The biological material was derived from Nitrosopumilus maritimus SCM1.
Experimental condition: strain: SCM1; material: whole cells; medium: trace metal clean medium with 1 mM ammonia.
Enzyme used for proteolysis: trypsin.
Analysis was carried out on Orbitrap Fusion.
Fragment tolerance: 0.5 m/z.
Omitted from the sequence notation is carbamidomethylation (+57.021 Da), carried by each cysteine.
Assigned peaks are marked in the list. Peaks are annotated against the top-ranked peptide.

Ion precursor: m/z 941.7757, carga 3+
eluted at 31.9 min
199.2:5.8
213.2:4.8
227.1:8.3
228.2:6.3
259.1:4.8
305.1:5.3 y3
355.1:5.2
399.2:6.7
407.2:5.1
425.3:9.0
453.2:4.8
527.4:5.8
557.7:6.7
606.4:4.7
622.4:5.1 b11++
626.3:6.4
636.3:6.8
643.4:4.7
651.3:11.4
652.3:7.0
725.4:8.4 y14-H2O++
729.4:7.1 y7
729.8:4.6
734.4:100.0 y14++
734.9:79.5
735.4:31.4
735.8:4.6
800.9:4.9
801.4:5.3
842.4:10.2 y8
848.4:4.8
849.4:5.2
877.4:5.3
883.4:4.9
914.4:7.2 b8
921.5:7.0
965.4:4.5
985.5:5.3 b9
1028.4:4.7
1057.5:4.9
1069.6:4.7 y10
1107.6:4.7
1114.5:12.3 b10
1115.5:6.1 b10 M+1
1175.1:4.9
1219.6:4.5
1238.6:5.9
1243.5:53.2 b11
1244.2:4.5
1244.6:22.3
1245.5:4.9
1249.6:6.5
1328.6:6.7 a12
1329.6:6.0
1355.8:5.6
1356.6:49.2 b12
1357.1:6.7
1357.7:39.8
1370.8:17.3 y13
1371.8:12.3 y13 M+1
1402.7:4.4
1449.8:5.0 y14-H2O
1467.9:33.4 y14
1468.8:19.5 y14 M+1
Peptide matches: {"AWMSHGDEAEEIPPGFQVIGHTESAK": "good"}
Mods: none
Monoisotopic mass: 2822.2970 Da
Precursor error: +2.9 ppm
Matched intensity: 48%
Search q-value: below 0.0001
Taxon: Nitrosopumilus maritimus
Neutral mass: 2822.305 Da